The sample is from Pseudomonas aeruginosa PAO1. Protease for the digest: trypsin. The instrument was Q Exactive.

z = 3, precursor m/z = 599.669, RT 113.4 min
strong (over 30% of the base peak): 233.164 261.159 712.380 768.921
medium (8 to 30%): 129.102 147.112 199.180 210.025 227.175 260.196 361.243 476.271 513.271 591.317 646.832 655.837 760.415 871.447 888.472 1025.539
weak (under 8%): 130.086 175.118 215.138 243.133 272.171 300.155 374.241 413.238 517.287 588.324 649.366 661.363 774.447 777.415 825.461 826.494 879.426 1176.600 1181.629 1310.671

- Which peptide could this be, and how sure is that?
  FLLLEGVHQNAVDTLK (confident, 99%)

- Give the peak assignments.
  * 233.16 = a2
* 261.16 = b2
* 768.92 = y14 2+
* 712.38 = y13 2+
* 1025.54 = y9
* 199.18 = int. LL-CO
* 147.11 = y1
* 655.84 = y12 2+
* 760.42 = y7
* 591.32 = y11 2+
* 646.83 = y12-H2O 2+
* 513.27 = y9 2+
* 129.10 = y1-H2O
* 227.18 = int. LL
* 361.24 = y3
* 476.27 = y4
* 888.47 = y8
* 260.20 = y2
* 871.45 = y8-NH3
* 1181.63 = y11
* 130.09 = y1-NH3
* 374.24 = b3
* 661.36 = b12 2+
* 300.16 = int. LEG
* 215.14 = int. TL
* 243.13 = int. LE
* 413.24 = int. LLEG
* 1310.67 = y12
* 825.46 = y15 2+

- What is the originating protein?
  D-3-phosphoglycerate dehydrogenase (serA, Q9I6H5), residues 13 to 28.

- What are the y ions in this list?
  y1, y2, y3, y4, y7, y8, y9, y11, y12, y13, y14 and y15.